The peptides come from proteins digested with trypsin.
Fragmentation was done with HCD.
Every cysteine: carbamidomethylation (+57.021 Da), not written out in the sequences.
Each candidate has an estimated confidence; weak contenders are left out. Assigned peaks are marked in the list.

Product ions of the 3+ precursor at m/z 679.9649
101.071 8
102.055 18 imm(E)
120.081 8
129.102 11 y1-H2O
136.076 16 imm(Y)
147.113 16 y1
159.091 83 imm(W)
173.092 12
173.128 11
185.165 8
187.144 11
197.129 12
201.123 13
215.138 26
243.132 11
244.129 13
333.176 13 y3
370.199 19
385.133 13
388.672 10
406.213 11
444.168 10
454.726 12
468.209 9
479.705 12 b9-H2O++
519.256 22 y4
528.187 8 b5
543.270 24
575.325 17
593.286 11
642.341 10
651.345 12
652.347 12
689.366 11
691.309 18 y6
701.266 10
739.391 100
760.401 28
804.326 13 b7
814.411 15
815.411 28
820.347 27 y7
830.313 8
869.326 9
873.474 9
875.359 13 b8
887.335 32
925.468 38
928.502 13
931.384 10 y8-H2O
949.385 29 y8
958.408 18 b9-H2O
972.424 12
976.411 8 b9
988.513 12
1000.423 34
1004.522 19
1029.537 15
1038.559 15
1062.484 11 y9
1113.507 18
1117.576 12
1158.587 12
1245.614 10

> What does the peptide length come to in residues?
Residue count: 18.

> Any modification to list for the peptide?
Affirmative: oxidation on M1.

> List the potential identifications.
1) M(+15.99)GADHYIATLEEGDWGEK (0.98)

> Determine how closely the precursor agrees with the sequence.
Against the calculated m/z of 679.9668, the error is -2.8 ppm.